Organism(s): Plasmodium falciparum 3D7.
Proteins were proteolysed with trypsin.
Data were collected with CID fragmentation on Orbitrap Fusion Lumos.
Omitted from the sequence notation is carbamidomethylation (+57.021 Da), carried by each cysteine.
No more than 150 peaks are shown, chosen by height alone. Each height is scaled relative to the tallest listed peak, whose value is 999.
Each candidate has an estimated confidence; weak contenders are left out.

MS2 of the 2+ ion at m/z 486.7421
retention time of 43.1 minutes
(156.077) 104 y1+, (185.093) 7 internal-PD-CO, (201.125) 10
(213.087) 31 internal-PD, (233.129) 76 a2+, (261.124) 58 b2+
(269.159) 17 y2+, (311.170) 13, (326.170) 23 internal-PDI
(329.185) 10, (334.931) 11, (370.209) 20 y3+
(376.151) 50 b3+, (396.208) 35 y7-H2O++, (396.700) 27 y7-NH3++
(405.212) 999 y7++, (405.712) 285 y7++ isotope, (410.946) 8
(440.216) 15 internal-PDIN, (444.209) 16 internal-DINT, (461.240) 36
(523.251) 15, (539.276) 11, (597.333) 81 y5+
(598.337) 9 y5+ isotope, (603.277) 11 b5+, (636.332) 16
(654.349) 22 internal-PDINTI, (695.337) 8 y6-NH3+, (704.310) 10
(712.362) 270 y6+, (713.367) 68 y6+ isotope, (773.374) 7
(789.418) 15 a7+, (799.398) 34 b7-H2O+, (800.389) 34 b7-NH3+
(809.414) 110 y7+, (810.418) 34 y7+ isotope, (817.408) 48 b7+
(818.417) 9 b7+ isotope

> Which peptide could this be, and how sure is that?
{"YPDINTIH": 0.99}

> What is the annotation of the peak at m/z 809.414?
m/z 809.414 is y7+: the last 7 residues (PDINTIH), charge 1+.

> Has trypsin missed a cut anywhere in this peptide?
The peptide contains none.

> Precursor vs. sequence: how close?
Since the calculated m/z is 486.7429, the error works out to -1.6 ppm.

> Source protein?
Merozoite surface protein MSA180 (PF3D7_1014100, Q8IJQ4), residues 740 to 747.